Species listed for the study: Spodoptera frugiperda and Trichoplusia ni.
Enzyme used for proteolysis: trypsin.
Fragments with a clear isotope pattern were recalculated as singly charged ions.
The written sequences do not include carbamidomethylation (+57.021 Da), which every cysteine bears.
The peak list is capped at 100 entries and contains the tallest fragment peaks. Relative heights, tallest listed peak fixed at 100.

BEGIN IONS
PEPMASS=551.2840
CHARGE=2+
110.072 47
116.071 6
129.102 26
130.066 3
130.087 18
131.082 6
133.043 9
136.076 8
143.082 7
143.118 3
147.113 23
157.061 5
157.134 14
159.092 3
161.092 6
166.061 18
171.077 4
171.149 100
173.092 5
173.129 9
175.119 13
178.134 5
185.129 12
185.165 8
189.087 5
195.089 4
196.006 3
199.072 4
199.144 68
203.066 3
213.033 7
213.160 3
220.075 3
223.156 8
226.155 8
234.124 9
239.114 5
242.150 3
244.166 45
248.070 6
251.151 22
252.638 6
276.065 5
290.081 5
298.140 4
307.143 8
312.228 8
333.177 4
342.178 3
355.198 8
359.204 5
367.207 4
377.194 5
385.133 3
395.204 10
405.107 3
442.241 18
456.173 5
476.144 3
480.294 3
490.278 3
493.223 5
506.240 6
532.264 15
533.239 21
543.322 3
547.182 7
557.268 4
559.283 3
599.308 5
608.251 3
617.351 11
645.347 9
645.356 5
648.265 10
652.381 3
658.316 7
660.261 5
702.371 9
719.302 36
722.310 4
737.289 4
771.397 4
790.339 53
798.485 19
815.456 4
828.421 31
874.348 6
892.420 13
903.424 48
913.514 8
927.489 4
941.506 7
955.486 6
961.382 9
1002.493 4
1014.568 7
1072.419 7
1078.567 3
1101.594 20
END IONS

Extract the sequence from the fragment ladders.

The precursor ion at m/z 551.2840 carries charge 2+, so its neutral mass is 1100.553 Da.

With water plus a proton (19.018) as the starting point, the y ladder from the C-terminus reads:
y1 147.113: +128.095 = K
y2 244.166: +97.053 = P
y4 533.239: +289.073 = a gap that fits C(+57.02) + E (order open)
y5 648.265: +115.026 = D
y6 719.302: +71.037 = A
y7 790.339: +71.037 = A
y8 903.424: +113.085 = L/I
y9 1002.493: +99.069 = V
Interval from the last y ion to the full peptide (MH+): 99.07 = V

Series: b; read from: N-terminus; start: a proton (1.007):
b2 199.144: +198.137 = maybe V + V
b3 312.228: +113.084 = L/I

Reading, N- to C-terminus: VVLAAD[289.073]PK (unresolved stretches are given as masses). Any L could be I.

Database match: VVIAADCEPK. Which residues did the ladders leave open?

289.073 = C[Carbamidomethyl]E (calculated 289.073)
The peptide's calculated mass is 1100.554 Da.

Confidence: very high
What each peak is:
147.113,y1
244.166,y2
533.239,y4
648.265,y5
719.302,y6
790.339,y7
903.424,y8
1002.493,y9
199.144,b2
312.228,b3
129.102,y1-H2O
130.087,y1-NH3
226.155,y2-H2O
355.198,y3-H2O
171.149,a2
143.082,AA internal
157.134,IA-CO internal
185.129,IA internal
185.165,VI-CO internal
213.160,VI internal
248.070,DC-CO internal
276.065,DC internal
290.081,CE internal
405.107,DCE internal
476.144,ADCE internal
133.043,imm C(cam)